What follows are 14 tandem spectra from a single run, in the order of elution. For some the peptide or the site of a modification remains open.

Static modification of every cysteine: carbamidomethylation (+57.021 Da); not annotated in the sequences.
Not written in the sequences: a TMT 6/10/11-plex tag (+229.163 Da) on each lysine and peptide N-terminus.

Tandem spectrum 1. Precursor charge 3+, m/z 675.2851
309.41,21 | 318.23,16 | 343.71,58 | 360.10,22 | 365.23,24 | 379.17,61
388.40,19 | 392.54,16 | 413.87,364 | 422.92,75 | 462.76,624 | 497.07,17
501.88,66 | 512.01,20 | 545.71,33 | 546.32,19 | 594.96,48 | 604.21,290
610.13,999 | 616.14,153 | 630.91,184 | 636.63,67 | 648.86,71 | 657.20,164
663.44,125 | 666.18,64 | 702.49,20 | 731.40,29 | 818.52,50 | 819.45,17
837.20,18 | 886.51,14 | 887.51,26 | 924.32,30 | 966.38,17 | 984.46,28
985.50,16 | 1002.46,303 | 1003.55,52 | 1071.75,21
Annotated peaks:
360.10 y3 +QGR
731.40 y6 +QGW
818.52 y7 +S
1002.46 y9 +PS
501.88 y9²⁺
309.41 b3²⁺ +ACR
604.21 b8²⁺
887.51 y8-H2O
984.46 y9-H2O
343.71 b4-H3PO4²⁺
379.17 b5-H3PO4²⁺
924.32 b6-H3PO4
462.76 b6-H3PO4²⁺
594.96 b8-H2O²⁺
819.45 y7 isotope
985.50 y9-H2O isotope
1003.55 y9 isotope
Sequence: ACRS(+79.97)AS(+79.97)PSSQGWQGR
Confidence in the match: 0.99
Alternatives: none in contention

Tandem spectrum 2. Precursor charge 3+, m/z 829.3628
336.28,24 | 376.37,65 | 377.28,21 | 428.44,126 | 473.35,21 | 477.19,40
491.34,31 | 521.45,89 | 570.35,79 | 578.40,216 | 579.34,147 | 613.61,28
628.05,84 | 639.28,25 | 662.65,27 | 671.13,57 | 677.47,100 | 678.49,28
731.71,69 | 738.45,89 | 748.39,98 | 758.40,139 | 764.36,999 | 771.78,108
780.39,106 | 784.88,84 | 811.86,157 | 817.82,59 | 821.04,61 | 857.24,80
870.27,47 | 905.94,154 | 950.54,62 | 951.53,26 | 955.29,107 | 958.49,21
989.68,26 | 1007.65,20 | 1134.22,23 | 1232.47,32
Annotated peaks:
376.37 y1 +K
491.34 y2 +D
578.40 y3 +S
677.47 y4 +V
748.39 y5 +A
950.54 y7 +SD
1232.47 y9 +S(+79.97)D
336.28 b4²⁺
477.19 b6²⁺ +S(+79.97)D
570.35 b8²⁺ +AD
628.05 b9²⁺ +D
955.29 b15²⁺
758.40 y12-H2O²⁺
428.44 b6-H3PO4²⁺
521.45 b8-H3PO4²⁺
662.65 b10-H3PO4²⁺
821.04 b13-H3PO4²⁺
377.28 y1 isotope
678.49 y4 isotope
951.53 y7 isotope
Sequence: SRVVS(+79.97)DADDS(+79.97)DSDAVSDK
Confidence in the match: 0.80
Alternatives: S(+79.97)RVVSDADDS(+79.97)DSDAVSDK (confidence 0.10); SRVVS(+79.97)DADDSDS(+79.97)DAVSDK (confidence 0.05)
The site of the modification is ambiguous.

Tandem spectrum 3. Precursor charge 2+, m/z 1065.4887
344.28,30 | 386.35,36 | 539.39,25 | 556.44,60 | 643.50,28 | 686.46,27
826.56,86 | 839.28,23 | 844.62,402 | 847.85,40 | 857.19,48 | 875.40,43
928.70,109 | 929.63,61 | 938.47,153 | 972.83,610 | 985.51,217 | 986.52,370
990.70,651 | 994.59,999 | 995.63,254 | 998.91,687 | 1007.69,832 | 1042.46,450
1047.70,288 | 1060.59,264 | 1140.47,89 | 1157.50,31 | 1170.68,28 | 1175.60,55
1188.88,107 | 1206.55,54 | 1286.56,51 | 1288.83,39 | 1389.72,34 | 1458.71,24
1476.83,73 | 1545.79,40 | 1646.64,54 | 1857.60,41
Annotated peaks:
539.39 y4
686.46 y5 +F
844.62 y7 +GT
1060.59 y9 +SE
1175.60 y10 +D
1288.83 y11 +L
1389.72 y12 +T
1476.83 y13 +S
386.35 b1 +R
1286.56 b9
826.56 y7-H2O
1458.71 y13-H2O
1545.79 y14-H3PO4
1646.64 y15-H3PO4
556.44 b3-H3PO4
643.50 b4-H3PO4
938.47 b6-NH3
972.83 b7-H3PO4
1140.47 b8-NH3
1188.88 b9-H3PO4
1042.46 a7 or y9-H2O
Sequence: RTS(+79.97)STLDSEGTFNSYR
Confidence in the match: 0.70
Alternatives: RTSS(+79.97)TLDSEGTFNSYR (confidence 0.10); RTSSTLDSEGTFNS(+79.97)YR (confidence 0.05)
The site of the modification is ambiguous.

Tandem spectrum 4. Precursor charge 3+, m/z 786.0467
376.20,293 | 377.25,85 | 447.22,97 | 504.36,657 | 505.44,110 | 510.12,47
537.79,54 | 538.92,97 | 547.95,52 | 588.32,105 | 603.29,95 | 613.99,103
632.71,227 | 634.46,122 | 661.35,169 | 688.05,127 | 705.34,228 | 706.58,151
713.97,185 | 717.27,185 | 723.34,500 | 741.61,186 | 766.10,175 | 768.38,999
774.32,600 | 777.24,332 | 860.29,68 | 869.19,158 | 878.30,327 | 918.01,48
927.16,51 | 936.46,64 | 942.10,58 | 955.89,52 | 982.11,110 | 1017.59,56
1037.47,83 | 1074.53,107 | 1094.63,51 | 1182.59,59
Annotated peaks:
376.20 y1 +K
447.22 y2 +A
504.36 y3 +G
603.29 y4 +V
1017.59 y7 +SCS(+79.97)
1074.53 y8 +G
537.79 y8²⁺
588.32 y9²⁺ +T
634.46 b4
936.46 b8
1037.47 b9 +T
1094.63 b10 +G
547.95 b10²⁺
713.97 b14²⁺
927.16 b17²⁺ +CS(+79.97)V
955.89 b18²⁺ +G
777.24 y15-H3PO4²⁺
538.92 b10-H2O²⁺
632.71 b12-H2O²⁺
661.35 b13-H2O²⁺
878.30 b17-H3PO4²⁺
918.01 b17-H2O²⁺
705.34 b5 or y13-H3PO4²⁺
982.11 b19-H2O²⁺ or y19-NH3²⁺
505.44 y3 isotope
Sequence: FTGVASGSTGSTGSCS(+79.97)VGAK
Confidence in the match: 0.80
Alternatives: FTGVASGSTGSTGS(+79.97)CSVGAK (confidence 0.15)
The site of the modification is ambiguous.

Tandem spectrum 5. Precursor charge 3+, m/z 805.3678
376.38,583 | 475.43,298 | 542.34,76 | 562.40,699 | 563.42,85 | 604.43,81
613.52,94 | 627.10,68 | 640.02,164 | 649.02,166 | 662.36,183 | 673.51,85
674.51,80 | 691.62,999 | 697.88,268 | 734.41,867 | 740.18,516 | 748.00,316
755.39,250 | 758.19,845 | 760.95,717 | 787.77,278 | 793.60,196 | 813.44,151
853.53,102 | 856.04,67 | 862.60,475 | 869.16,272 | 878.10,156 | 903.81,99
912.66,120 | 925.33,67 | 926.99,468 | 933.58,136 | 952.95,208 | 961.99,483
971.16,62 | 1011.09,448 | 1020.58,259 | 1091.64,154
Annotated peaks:
376.38 y1 +K
475.43 y2 +V
562.40 y3 +S
691.62 y4 +E
933.58 y6 +EI
1020.58 y7 +S
1091.64 y8 +A
755.39 b4
662.36 b9²⁺
697.88 b10²⁺ +A
862.60 b13²⁺ +SEI
926.99 b14²⁺ +E
673.51 y4-H2O
542.34 b3-H3PO4
925.33 b6-H3PO4
613.52 b9-H3PO4²⁺
649.02 b10-H3PO4²⁺
813.44 b13-H3PO4²⁺
853.53 b13-H2O²⁺
878.10 b14-H3PO4²⁺
971.16 b16-H3PO4²⁺
1011.09 b16-H2O²⁺
563.42 y3 isotope
Sequence: RS(+79.97)SDTS(+79.97)GNEASEIESVK
Confidence in the match: 0.50
Alternatives: RSS(+79.97)DTS(+79.97)GNEASEIESVK (confidence 0.20); RS(+79.97)SDT(+79.97)SGNEASEIESVK (confidence 0.10); RS(+79.97)S(+79.97)DTSGNEASEIESVK (confidence 0.05); none of these (confidence 0.15)
The site of the modification is ambiguous.

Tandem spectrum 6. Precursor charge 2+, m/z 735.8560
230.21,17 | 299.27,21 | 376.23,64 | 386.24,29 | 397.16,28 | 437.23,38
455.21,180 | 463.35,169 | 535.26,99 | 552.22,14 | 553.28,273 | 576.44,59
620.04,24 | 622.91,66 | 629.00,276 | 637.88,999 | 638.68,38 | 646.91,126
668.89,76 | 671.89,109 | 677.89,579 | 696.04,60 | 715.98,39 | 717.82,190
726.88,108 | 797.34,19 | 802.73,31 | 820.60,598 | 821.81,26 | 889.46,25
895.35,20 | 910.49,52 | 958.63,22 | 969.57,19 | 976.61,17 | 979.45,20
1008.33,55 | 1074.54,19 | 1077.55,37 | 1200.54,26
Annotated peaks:
376.23 y1 +K
463.35 y2 +S
576.44 y3 +L
820.60 y5 +PF
1074.54 y7 +SS(+79.97)
397.16 b1 +S(+79.97)
895.35 b5
1008.33 b6 +L
889.46 y6-H3PO4
969.57 y6-H2O
976.61 y7-H3PO4
386.24 b2-H3PO4
553.28 b3-H3PO4
797.34 b5-H3PO4
910.49 b6-H3PO4
1077.55 b7-H2O
726.88 precursor-H2O²⁺
Sequence: S(+79.97)SS(+79.97)PFLSK
Confidence in the match: 0.98
Alternatives: none in contention

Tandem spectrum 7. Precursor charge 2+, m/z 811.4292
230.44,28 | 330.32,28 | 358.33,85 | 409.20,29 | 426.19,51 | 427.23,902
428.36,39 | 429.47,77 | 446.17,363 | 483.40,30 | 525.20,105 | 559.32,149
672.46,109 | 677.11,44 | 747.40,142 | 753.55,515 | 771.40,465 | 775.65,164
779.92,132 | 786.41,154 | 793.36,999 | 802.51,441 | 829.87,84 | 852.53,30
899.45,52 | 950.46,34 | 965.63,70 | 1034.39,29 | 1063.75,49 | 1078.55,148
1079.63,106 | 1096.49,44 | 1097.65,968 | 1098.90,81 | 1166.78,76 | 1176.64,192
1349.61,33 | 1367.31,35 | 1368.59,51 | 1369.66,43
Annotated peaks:
446.17 y4
559.32 y5 +L
672.46 y6 +L
786.41 y7 +N
899.45 y8 +L
1097.65 y10 +PT
358.33 b1 +Q
525.20 b2 +S(+79.97)
950.46 b6
1176.64 b8 +LL
1166.78 y11-H3PO4
427.23 b2-H3PO4
852.53 b6-H3PO4
965.63 b7-H3PO4
1078.55 b8-H3PO4
1349.61 b11-H3PO4
330.32 a1
802.51 precursor-H2O²⁺
428.36 b2-H3PO4 isotope
Sequence: QS(+79.97)PTLNLLPSSR
Confidence in the match: 0.99
Alternatives: none in contention

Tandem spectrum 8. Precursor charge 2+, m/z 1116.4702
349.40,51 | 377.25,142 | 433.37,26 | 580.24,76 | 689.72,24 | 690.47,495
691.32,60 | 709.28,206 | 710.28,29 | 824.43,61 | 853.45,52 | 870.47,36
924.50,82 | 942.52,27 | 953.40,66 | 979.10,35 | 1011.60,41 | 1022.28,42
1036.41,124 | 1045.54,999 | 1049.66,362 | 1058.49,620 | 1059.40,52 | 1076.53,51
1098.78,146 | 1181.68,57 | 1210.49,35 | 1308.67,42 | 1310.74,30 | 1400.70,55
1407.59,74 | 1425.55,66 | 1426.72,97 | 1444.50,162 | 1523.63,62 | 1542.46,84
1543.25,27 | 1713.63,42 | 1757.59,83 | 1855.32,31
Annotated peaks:
433.37 y4
580.24 y5 +F
709.28 y6 +E
824.43 y7 +D
953.40 y8 +E
1308.67 y11 +STS(+79.97)
1542.46 y13 +YA
377.25 b1 +F
853.45 b5
924.50 b6 +A
1011.60 b7 +S
1523.63 b11
1022.28 y9-H3PO4
1210.49 y11-H3PO4
1444.50 y13-H3PO4
1757.59 y16-H3PO4
1181.68 b9-H3PO4
1310.74 b10-H3PO4
1425.55 b11-H3PO4
349.40 a1
690.47 b4 or y12²⁺
710.28 y6 isotope
Sequence: FPTDYASTS(+79.97)EDEFGSNR
Confidence in the match: 0.85
Alternatives: FPTDYAST(+79.97)SEDEFGSNR (confidence 0.10)
The site of the modification is ambiguous.

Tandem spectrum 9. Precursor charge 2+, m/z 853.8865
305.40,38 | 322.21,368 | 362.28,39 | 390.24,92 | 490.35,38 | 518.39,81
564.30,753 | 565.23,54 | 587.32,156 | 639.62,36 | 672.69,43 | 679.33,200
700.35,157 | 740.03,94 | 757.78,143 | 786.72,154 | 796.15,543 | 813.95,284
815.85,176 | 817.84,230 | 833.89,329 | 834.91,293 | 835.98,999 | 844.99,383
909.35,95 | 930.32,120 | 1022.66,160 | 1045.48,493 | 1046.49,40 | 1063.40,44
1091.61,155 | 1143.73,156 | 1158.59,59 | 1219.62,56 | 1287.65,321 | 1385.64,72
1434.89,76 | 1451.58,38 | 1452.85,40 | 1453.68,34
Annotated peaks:
322.21 y2 +FR
564.30 y4 +LE
679.33 y5 +D
909.35 y7 +TE
1022.66 y8 +L
390.24 b1 +C
518.39 b2 +Q
1143.73 b7
1385.64 b9 +LE
1091.61 y9-H3PO4
1219.62 y10-H3PO4
587.32 b3-H3PO4
700.35 b4-H3PO4
930.32 b6-H3PO4
1045.48 b7-H3PO4
1158.59 b8-H3PO4
1287.65 b9-H3PO4
1434.89 b10-H3PO4
362.28 a1
490.35 a2
844.99 precursor-H2O²⁺
565.23 y4 isotope
1046.49 b7-H3PO4 isotope
Sequence: CQS(+79.97)LTEDLEFR
Confidence in the match: 0.99
Alternatives: none in contention

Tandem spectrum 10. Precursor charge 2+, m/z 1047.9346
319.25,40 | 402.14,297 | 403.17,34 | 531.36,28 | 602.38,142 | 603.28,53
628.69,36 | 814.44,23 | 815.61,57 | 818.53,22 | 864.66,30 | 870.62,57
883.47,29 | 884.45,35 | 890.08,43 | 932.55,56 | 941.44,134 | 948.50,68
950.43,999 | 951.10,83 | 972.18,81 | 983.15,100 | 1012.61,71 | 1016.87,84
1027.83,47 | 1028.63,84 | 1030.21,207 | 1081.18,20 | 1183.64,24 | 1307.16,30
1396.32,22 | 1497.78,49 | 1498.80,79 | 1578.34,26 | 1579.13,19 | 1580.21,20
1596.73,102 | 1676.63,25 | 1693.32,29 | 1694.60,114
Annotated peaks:
319.25 y3 +GSR
531.36 y5 +LV
602.38 y6 +A
818.53 y8 +TD
1596.73 y13
402.14 b2 +GD
814.44 b5 +PEW
1016.87 y10-H3PO4
1183.64 y11-H3PO4
1498.80 y13-H3PO4
1676.63 y14-NH3
883.47 b6-H3PO4
403.17 b2 isotope
603.28 y6 isotope
Sequence: GDPEWS(+79.97)S(+79.97)ETDALVGSR
Confidence in the match: 0.85
Alternatives: GDPEWS(+79.97)SET(+79.97)DALVGSR (confidence 0.05)
The site of the modification is ambiguous.

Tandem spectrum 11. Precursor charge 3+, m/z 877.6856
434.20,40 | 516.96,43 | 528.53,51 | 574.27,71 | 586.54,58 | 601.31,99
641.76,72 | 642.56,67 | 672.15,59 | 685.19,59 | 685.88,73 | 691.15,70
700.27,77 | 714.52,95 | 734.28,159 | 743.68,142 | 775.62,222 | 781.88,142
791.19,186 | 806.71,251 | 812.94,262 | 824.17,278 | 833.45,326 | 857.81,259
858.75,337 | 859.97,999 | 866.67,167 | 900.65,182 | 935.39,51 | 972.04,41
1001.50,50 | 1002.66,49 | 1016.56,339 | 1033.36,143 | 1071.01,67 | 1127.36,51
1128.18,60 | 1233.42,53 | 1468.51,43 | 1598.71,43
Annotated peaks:
434.20 y4
601.31 y5 +S(+79.97)
672.15 y6 +A
1033.36 y9 +CSN
1233.42 y11 +SL
866.67 y15²⁺
528.53 b4
714.52 b5 +W
900.65 b6 +W
1001.50 b7 +T
743.68 b11²⁺
1598.71 b12 +L
1128.18 b18²⁺
574.27 y6-H3PO4
775.62 y8-H3PO4
935.39 y9-H3PO4
691.15 b10-H2O²⁺
734.28 b11-H2O²⁺
791.19 b12-H2O²⁺
Sequence: GPGSWWTS(+79.97)TESLCSNAS(+79.97)GDSR
Confidence in the match: 0.50
Alternatives: GPGSWWTS(+79.97)TESLCSNASGDS(+79.97)R (confidence 0.20); GPGSWWTST(+79.97)ESLCSNAS(+79.97)GDSR (confidence 0.10); none of these (confidence 0.20)
The site of the modification is ambiguous.

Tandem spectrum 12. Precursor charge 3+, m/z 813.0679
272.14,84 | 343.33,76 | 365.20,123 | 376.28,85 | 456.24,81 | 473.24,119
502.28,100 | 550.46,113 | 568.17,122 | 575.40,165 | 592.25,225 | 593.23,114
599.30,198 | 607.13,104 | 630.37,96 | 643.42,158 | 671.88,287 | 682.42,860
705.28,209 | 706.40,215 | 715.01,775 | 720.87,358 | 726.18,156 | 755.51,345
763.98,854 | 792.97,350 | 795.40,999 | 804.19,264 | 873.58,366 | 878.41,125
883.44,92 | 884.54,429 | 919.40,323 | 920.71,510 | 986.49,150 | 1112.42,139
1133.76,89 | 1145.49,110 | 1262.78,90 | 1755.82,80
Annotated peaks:
272.14 y2 +PR
343.33 y3 +A
456.24 y4 +L
682.42 y6 +PE
884.54 y8 +AM
575.40 b3 +M(+15.99)VV
873.58 b5 +S(+79.97)M
599.30 b8²⁺ +PNL
720.87 b10²⁺ +QD
1755.82 b13 +IAM
878.41 b13²⁺
986.49 b7-H3PO4
550.46 b8-H3PO4²⁺
671.88 b10-H3PO4²⁺
763.98 b12-H3PO4²⁺
804.19 b12-H2O²⁺
Sequence: M(+15.99)VVS(+79.97)MPNLQDIAMPELAPR
Confidence in the match: 0.85
Alternatives: MVVS(+79.97)M(+15.99)PNLQDIAMPELAPR (confidence 0.15)
The site of the modification is ambiguous.

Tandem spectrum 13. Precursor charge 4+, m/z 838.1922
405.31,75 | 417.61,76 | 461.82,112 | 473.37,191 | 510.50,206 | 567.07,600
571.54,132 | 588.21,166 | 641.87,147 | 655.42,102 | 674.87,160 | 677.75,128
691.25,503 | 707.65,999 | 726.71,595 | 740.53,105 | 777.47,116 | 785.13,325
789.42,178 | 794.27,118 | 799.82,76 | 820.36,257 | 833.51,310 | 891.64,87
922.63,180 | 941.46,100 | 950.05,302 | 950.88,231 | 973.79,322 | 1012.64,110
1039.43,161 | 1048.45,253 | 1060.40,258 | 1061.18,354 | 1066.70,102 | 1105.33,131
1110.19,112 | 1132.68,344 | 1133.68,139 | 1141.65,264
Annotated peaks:
833.51 y7
417.61 y7²⁺
950.05 y17²⁺
1105.33 y21²⁺
973.79 b7
1141.65 b9 +PA
777.47 a5
Sequence: TIS(+79.97)PPPAPAPAAAPLPCGPTETIPSFLLTR
Confidence in the match: 0.60
Alternatives: none of these (confidence 0.40)

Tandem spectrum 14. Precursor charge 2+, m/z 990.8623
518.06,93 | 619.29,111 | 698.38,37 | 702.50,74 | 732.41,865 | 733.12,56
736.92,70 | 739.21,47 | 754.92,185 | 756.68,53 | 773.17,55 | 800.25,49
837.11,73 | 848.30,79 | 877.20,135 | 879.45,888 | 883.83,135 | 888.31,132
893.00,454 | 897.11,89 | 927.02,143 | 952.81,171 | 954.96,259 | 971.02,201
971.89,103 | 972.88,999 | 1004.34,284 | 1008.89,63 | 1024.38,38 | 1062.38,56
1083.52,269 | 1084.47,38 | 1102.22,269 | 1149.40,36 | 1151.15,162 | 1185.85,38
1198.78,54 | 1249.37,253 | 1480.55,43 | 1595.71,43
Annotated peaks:
1102.22 y9
1249.37 y10 +F
619.29 b3 +CQT
732.41 b4 +L
879.45 b5 +F
1083.52 b7 +GF
1480.55 b10 +DS(+79.97)D
1595.71 b11 +D
518.06 y5-H3PO4
800.25 y7-H3PO4
1004.34 y9-H3PO4
1084.47 b7 isotope
Sequence: CQTLFGFDS(+79.97)DDES(+79.97)A
Confidence in the match: 0.99
Alternatives: none in contention

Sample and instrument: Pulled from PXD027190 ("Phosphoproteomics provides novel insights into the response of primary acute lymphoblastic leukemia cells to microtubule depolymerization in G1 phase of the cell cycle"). The analysed material came from Homo sapiens. The study asks which protein expression and phosphorylation changes follow microtubule depolymerization by vincristine in G1-phase primary acute lymphoblastic leukemia cells. Elutriated G1 cells were treated with vehicle or vincristine for 12 h, with or without palbociclib pretreatment to block death induction, in biological triplicate and measured by TMT-multiplexed phosphoproteomics and total proteomics. Sample details: strain: ALL-5 primary acute lymphoblastic leukemia cells; material: cells (G1 phase, elutriated); health: acute lymphoblastic leukemia; medium: Iscove's Modified Dulbecco's Medium with supplements; extract: phosphopeptide enriched (TiO2 and Fe-NTA). The proteins underwent trypsin digestion. Data were collected on Orbitrap Fusion Lumos. Fragments were measured at unit resolution, so match them within 0.5 m/z.